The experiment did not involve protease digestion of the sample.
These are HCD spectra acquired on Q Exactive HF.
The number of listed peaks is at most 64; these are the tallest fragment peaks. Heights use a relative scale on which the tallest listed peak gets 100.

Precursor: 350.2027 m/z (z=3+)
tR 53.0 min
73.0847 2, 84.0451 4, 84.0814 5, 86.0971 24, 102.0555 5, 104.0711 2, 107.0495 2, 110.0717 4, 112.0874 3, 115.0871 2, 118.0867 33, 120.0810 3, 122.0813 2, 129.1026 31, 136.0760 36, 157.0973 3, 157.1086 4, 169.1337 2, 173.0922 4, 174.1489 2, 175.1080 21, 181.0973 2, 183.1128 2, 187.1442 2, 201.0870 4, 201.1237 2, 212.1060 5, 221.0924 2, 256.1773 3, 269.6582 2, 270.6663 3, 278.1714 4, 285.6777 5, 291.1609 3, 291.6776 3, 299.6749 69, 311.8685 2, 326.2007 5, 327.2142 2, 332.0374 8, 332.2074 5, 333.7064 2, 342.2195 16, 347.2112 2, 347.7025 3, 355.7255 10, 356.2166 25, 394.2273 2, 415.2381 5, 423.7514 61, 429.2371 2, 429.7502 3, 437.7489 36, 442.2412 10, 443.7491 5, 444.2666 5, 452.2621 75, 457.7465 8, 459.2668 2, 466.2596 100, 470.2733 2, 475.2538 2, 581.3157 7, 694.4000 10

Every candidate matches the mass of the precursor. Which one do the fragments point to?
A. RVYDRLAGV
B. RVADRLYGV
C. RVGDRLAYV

B; RVADRLYGV.

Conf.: 0.99
Ions assigned:
* 118.0867 = y1
* 175.1080 = y2
* 256.1773 = b2
* 327.2142 = b3
* 442.2412 = b4
* 299.6749 = b5++
* 356.2166 = b6++
* 437.7489 = b7++
* 466.2596 = b8++
* 157.0973 = y2-H2O
* 120.0810 = b2-NH3++
* 581.3157 = b5-NH3
* 291.1609 = b5-NH3++
* 694.4000 = b6-NH3
* 347.2112 = b6-H2O++
* 347.7025 = b6-NH3++
* 429.2371 = b7-NH3++
* 457.7465 = b8-NH3++
* 221.0924 = internal YG
* 86.0971 = L/I immonium
* 112.0874 = R-NH3 immonium
* 136.0760 = Y immonium